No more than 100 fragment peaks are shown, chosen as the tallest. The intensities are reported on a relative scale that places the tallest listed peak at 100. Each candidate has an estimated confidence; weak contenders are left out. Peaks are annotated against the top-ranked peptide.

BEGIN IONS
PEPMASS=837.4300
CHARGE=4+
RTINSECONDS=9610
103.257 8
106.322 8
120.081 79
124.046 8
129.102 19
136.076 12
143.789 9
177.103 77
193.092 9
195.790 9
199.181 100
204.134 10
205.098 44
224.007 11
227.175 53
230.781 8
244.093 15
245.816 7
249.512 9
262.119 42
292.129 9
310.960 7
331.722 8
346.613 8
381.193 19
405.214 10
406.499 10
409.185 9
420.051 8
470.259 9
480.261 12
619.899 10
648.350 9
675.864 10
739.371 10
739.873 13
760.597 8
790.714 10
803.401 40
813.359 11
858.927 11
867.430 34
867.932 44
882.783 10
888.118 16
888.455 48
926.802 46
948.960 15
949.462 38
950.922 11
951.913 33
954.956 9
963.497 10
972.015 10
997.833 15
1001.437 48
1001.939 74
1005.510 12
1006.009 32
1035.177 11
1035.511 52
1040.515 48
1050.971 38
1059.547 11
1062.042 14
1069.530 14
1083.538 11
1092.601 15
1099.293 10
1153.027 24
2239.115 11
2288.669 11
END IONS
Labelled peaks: 739.371: y12(2+), 803.401: y13(2+) +Q, 867.430: y14(2+) +Q, 948.960: y15(2+) +Y, 1005.510: y16(2+) +L, 1069.530: y17(2+) +Q, 888.118: y22(3+), 1040.515: y26(3+), 227.175: b2 +LI, 470.259: b4 +EN, 199.181: a2, 405.214: int QLY, 120.081: imm F, 136.076: imm Y, 739.873: y12(2+)+i, 867.932: y14(2+)+i, 888.455: y22(3+)+i, 949.462: y15(2+)+i, 1006.009: y16(2+)+i
Match: LIENVDPEKAVQLYQQTANVFENEERLR selected as M+1 [55%]; alternatively LIEN[Deamidated]VDPEKAVQLYQQTANVFENEERLR [25%]; alternatively LIENVDPEKAVQLYQ[Deamidated]QTANVFENEERLR [5%]
Protein match: Gamma-soluble NSF attachment protein (NAPG, Q99747)
Protein positions: 124-151
Species: Homo sapiens
Precursor neutral mass: 3345.691 Da (M+1 peak)

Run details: Species: Homo sapiens. Experimental condition: strain: K562; material: cytoplasmic fraction; extract: total protein; method: nanoLC-MS/MS Q Exactive Plus, data-dependent. The digesting enzyme was trypsin. MS/MS fragmentation: HCD.